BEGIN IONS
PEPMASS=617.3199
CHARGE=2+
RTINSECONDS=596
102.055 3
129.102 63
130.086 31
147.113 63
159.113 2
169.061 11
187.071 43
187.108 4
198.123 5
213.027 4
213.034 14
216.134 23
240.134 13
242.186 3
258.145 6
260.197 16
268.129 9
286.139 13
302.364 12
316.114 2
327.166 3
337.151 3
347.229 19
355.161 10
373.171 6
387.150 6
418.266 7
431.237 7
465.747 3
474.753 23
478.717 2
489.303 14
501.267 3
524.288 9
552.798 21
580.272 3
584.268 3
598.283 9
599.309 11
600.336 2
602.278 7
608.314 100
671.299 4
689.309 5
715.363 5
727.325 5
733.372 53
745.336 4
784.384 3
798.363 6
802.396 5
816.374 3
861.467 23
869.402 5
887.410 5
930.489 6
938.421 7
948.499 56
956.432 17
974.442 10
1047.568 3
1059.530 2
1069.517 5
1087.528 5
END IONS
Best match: EGVSKDEAASIK
Estimated confidence: near certain, 99%
Could also be: nothing close
Mods: none; Error: +0.3 ppm; Intensity explained: 89%; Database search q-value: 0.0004; Protein's organism: Legionella pneumophila; Observed mass: 1232.625 Da
Matched peaks:
102.055 a1
129.102 y1-H2O
130.086 y1-NH3
147.113 y1
159.113 internal-VS-CO
169.061 b2-H2O
187.071 b2
187.108 internal-VS
198.123 internal-SK-H2O
216.134 internal-SK
242.186 y2-H2O
258.145 a3
260.197 y2
268.129 b3-H2O
286.139 b3
316.114 internal-DEA
347.229 y3
355.161 b4-H2O
373.171 b4
387.150 internal-DEAA
418.266 y4
431.237 y8^2+
465.747 y9-H2O^2+
474.753 y9^2+
478.717 b10-H2O^2+
489.303 y5
501.267 b5
524.288 y10^2+
552.798 y11^2+
598.283 b6-H2O
600.336 y6-H2O
608.314 p-H2O^2+
715.363 y7-H2O
727.325 b7-H2O
733.372 y7
745.336 b7
798.363 b8-H2O
816.374 b8
861.467 y8
869.402 b9-H2O
887.410 b9
930.489 y9-H2O
948.499 y9
956.432 b10-H2O
974.442 b10
1047.568 y10
1059.530 a11
1069.517 b11-H2O
1087.528 b11

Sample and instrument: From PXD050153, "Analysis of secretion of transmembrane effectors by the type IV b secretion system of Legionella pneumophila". The sample originates from Legionella pneumophila. Proteins were proteolysed with trypsin. The fragmentation method was HCD, and the measurements were made on Q Exactive.